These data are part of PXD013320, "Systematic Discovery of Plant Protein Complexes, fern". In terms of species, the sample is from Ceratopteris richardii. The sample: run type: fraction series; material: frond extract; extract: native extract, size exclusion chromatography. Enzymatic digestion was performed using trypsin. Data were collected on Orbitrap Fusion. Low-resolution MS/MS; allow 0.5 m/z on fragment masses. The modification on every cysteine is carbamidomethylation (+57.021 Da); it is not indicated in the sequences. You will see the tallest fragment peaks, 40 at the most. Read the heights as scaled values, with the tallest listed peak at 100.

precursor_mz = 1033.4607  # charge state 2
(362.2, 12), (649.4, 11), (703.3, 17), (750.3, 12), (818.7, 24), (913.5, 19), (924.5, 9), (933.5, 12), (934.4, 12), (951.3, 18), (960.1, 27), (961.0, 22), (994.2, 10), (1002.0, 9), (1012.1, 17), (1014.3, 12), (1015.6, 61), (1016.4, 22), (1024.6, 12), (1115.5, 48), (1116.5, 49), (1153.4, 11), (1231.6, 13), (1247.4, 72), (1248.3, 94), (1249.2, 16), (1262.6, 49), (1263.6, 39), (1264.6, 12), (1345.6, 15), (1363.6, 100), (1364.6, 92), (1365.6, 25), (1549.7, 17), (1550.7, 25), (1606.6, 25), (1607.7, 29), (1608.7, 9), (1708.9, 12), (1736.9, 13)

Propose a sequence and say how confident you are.
VGDSTGWTFSDYTTWASGK [99%]

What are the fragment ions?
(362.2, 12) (y4), (649.4, 11) (y6), (703.3, 17) (b7), (750.3, 12) (y7), (818.7, 24) (?), (913.5, 19) (y8), (924.5, 9) (?), (933.5, 12) (b9-H2O), (934.4, 12) (?), (951.3, 18) (b9), (960.1, 27) (?), (961.0, 22) (?), (994.2, 10) (?), (1002.0, 9) (?), (1012.1, 17) (?), (1014.3, 12) (?), (1015.6, 61) (?), (1016.4, 22) (?), (1024.6, 12) (precursor-H2O 2+), (1115.5, 48) (y10), (1116.5, 49) (?), (1153.4, 11) (b11), (1231.6, 13) (?), (1247.4, 72) (?), (1248.3, 94) (?), (1249.2, 16) (?), (1262.6, 49) (y11), (1263.6, 39) (y11 iso1), (1264.6, 12) (?), (1345.6, 15) (y12-H2O), (1363.6, 100) (y12), (1364.6, 92) (y12 iso1), (1365.6, 25) (?), (1549.7, 17) (y13), (1550.7, 25) (?), (1606.6, 25) (y14), (1607.7, 29) (y14 iso1), (1608.7, 9) (?), (1708.9, 12) (?), (1736.9, 13) (?)

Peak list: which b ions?
b7, b9 and b11.